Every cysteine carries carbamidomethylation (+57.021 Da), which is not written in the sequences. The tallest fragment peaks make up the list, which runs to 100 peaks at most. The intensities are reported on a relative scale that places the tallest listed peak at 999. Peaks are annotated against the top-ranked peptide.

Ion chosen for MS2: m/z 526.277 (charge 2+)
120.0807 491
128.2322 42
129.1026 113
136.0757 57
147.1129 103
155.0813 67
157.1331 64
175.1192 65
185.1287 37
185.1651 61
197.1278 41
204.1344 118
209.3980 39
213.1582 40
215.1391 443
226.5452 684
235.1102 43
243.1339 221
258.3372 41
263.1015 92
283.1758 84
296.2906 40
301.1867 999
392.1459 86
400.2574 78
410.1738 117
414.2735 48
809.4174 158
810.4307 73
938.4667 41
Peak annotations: 147.1129: y(1) +K, 204.1344: y(2) +G, 301.1867: y(3) +P, 400.2574: y(4) +V, 809.4174: y(7) +FDF, 938.4667: y(8) +E, 243.1339: b(2) +IE, 129.1026: y(1)-H2O, 283.1758: y(3)-H2O, 215.1391: a(2), 155.0813: internal PG, 197.1278: internal VP, 235.1102: internal FD-CO, 263.1015: internal FD, 392.1459: internal EFD, 410.1738: internal FDF, 120.0807: imm. F
Top hit: IEFDFVPGK
Assignment confidence: 0.99
Runners-up: none
Calculated mass: 1050.5386 Da
Cleavages seen: 6 of 8
Neutral mass: 1050.539 Da
Order taken from the database: F3-F5

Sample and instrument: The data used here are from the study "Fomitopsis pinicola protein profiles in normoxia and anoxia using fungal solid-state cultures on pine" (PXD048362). The origin of the sample is Fomitopsis pinicola. The peptides come from proteins digested with trypsin. These spectra were measured on Orbitrap Exploris 480.